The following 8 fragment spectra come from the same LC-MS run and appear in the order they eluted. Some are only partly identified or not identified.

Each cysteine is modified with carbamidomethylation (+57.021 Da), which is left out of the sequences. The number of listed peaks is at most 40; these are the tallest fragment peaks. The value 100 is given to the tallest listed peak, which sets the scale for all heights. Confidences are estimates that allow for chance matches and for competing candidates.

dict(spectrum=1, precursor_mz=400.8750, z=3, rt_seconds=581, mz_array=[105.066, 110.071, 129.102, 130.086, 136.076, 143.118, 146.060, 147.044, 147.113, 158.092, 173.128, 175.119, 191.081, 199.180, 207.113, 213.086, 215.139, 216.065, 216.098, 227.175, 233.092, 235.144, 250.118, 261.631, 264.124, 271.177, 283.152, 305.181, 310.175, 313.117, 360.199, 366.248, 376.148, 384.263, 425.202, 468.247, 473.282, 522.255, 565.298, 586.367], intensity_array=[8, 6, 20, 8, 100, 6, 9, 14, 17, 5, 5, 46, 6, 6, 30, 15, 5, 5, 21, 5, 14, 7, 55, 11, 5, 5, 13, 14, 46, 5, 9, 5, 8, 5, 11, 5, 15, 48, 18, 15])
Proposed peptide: YVNNTHLSPR, probability 0.60 or something else, probability 0.40
Annotation: imm H = 110.071, imm Y = 136.076, y1-NH3 = 158.092, y1 = 175.119, a2 = 235.144, y5++ = 305.181

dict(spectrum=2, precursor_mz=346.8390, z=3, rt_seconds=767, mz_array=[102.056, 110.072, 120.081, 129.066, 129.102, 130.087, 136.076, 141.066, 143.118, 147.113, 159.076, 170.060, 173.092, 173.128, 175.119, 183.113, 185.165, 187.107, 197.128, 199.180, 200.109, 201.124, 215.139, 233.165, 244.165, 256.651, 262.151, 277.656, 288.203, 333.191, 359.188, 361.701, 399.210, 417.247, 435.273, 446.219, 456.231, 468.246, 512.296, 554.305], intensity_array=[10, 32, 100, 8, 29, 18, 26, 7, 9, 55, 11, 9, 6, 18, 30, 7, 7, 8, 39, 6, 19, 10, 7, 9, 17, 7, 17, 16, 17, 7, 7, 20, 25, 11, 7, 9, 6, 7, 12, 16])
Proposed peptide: FSSYHELR, probability 0.99
Modifications: none
Mass error: +2.0 ppm
Intensity explained: 40%
Annotation: imm E = 102.056, imm H = 110.072, imm F = 120.081, imm Y = 136.076, y1 = 175.119, y4++ = 277.656, y2 = 288.203, y5++ = 359.188, y3 = 417.247, y7++ = 446.219, y4 = 554.305

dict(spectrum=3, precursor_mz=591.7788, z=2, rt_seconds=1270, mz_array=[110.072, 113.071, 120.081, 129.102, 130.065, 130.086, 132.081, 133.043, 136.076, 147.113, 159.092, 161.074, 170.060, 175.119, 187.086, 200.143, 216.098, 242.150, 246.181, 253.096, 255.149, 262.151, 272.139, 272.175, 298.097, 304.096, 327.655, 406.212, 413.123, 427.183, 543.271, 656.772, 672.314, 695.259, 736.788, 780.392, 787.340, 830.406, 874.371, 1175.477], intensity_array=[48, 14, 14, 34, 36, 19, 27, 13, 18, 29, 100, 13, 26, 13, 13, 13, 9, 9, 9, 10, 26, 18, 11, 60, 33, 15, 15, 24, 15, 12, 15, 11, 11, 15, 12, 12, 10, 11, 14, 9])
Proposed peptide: GMDVCISTTAK, probability 0.90
Modifications: only the fixed ones
Mass error: +0.8 ppm
Intensity explained: 17%
Annotation: y1-H2O = 129.102, y1-NH3 = 130.086, imm C(cam) = 133.043, y1 = 147.113, a2 = 161.074, b3 = 304.096, y7 = 780.392
Apparently also in the isolation window: WICHDWSDEHCVK [z=3] - y2 = 246.181, y3 = 406.212, y4 = 543.271, y5 = 672.314, y6 = 787.340, y7 = 874.371, y9 = 1175.477

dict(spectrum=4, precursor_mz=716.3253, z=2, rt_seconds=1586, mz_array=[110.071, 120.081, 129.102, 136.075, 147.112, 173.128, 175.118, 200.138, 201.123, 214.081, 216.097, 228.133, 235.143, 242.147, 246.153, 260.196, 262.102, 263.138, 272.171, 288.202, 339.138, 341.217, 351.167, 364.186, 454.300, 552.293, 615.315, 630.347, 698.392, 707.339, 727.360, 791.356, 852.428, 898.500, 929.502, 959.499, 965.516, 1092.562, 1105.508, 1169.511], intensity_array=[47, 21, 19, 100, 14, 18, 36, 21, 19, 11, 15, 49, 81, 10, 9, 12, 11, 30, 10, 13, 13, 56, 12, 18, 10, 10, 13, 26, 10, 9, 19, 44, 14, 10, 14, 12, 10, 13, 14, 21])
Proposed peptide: VYSGSFPDVEM(+15.99)GK, probability 0.90
Modifications: oxidation on M11
Mass error: -1.9 ppm
Intensity explained: 43%
Annotation: imm F = 120.081, y1-H2O = 129.102, imm Y = 136.075, y1 = 147.112, a2 = 235.143, b2 = 263.138, y6-NH3++ = 339.138, y3 = 351.167, y7-CH4SO = 727.360, y7 = 791.356, y11-CH4SO = 1105.508, y11 = 1169.511

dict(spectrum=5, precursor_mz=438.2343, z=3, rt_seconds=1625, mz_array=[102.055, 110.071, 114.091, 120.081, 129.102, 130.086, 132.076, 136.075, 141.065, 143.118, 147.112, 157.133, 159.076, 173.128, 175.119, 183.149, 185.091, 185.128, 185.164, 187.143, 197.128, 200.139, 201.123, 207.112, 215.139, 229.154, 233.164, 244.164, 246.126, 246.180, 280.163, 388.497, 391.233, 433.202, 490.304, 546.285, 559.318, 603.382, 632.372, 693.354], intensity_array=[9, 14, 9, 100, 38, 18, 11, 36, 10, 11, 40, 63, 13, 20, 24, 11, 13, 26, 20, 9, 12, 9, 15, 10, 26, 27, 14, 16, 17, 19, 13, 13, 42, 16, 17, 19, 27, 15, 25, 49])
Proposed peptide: IAPSIFGHEDVK, probability 0.90
Modifications: none
Mass error: -0.9 ppm
Intensity explained: 39%
Annotation: imm E = 102.055, imm H = 110.071, imm F = 120.081, y1-H2O = 129.102, y1-NH3 = 130.086, y1 = 147.112, a2 = 157.133, b2 = 185.128, y2-NH3 = 229.154, y2 = 246.180

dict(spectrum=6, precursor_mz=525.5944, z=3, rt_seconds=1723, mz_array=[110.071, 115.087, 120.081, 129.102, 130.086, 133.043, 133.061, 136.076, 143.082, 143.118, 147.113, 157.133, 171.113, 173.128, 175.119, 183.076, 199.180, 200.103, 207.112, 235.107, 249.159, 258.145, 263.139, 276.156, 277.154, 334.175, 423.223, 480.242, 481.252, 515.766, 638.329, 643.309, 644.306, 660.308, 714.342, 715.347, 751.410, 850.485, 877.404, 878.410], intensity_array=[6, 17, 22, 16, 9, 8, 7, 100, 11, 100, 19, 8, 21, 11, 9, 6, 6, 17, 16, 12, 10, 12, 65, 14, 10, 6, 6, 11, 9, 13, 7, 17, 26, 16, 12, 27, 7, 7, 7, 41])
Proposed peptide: AAICENINHYIEK, probability 0.90
Modifications: only the fixed ones
Mass error: +3.5 ppm
Intensity explained: 32%
Annotation: imm H = 110.071, a2 = 115.087, y1-H2O = 129.102, y1-NH3 = 130.086, imm C(cam) = 133.043, imm Y = 136.076, b2 = 143.082, y1 = 147.113, y2-H2O = 258.145, y2 = 276.156, y8++ = 515.766, y10++ = 660.308

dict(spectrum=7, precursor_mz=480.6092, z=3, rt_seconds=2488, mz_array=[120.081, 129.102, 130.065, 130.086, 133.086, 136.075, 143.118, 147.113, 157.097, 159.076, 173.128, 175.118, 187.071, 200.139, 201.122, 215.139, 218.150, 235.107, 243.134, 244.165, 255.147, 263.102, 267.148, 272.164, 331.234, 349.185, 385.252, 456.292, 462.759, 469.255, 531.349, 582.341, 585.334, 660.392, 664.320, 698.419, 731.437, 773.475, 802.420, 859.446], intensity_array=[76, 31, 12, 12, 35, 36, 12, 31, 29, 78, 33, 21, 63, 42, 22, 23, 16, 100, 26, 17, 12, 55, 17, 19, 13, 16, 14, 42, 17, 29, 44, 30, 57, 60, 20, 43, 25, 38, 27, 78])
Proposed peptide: SIAVLVEEQNLPK, probability 0.90
Modifications: none
Mass error: +1.8 ppm
Intensity explained: 12%
Annotation: y1-H2O = 129.102, y1-NH3 = 130.086, y1 = 147.113, a2 = 173.128, b2 = 201.122, y2 = 244.165, b3 = 272.164
Apparently also in the isolation window: VGGYIFFR [z=2] - b2 = 157.097, y1 = 175.118, y3 = 469.255, y4 = 582.341, y6 = 802.420, y7 = 859.446

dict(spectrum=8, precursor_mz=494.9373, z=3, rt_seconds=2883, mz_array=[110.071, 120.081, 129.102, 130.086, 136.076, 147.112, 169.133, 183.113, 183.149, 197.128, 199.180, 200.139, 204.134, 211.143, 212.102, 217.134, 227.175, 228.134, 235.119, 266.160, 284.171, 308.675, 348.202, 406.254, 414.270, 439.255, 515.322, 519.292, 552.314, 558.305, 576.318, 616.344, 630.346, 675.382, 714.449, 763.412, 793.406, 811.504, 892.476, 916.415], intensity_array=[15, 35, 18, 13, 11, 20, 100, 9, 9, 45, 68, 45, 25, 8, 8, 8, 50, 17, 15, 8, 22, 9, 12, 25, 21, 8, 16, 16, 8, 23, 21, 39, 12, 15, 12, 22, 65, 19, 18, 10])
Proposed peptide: NIILLMDSHLEGK, probability 0.90
Modifications: none
Mass error: -0.8 ppm
Intensity explained: 18%
Annotation: imm H = 110.071, y1-H2O = 129.102, y1-NH3 = 130.086, y1 = 147.112, a2 = 200.139, y2 = 204.134, b2 = 228.134, y8 = 916.415

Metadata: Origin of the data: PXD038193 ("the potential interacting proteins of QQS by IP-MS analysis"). Sample origin: Arabidopsis thaliana. Conditions of this sample: material: anthers; time: flower stage 12-15; genotype: wild type; extract: anti-FLAG immunoprecipitation. Digestion was done with trypsin. Instrument used: LTQ. Fragmentation used: HCD.